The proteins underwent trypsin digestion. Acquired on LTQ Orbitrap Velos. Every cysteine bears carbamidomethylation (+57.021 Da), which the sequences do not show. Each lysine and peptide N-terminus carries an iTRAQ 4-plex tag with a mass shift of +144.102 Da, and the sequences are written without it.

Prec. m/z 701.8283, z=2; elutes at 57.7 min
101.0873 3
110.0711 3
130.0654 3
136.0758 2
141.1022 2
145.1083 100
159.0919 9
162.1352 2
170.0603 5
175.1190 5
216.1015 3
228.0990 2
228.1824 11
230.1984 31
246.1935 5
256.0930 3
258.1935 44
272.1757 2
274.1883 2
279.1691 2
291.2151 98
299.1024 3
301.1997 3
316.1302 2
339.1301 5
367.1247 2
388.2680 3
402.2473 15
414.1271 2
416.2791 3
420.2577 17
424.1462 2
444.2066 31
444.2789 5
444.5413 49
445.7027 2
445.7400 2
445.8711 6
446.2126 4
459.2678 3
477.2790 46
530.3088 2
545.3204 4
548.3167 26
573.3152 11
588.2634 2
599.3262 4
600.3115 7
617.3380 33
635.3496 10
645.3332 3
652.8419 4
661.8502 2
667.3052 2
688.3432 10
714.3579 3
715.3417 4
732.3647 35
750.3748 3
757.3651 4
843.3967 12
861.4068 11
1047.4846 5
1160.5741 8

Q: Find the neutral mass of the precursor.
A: It comes to 1401.642 Da, via (m/z − 1.00728) × 2.

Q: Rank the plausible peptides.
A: LWEDS[Phospho]AGEK, 0.99

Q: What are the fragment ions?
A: 291.2151: y1 | 420.2577: y2 | 477.2790: y3 | 548.3167: y4 | 258.1935: b1 | 573.3152: b3 | 688.3432: b4 | 274.1883: y1-NH3 | 402.2473: y2-H2O | 459.2678: y3-H2O | 530.3088: y4-H2O | 617.3380: y5-H3PO4 | 732.3647: y6-H3PO4 | 861.4068: y7-H3PO4 | 1047.4846: y8-H3PO4 | 757.3651: b5-H3PO4 | 230.1984: a1 | 416.2791: a2 | 545.3204: a3 | 652.8419: prec-H3PO4++ | 316.1302: internal WE | 159.0919: imm. W | 145.1083: intact tag

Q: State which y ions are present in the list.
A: y1, y2, y3 and y4.

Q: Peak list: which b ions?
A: b1, b3 and b4.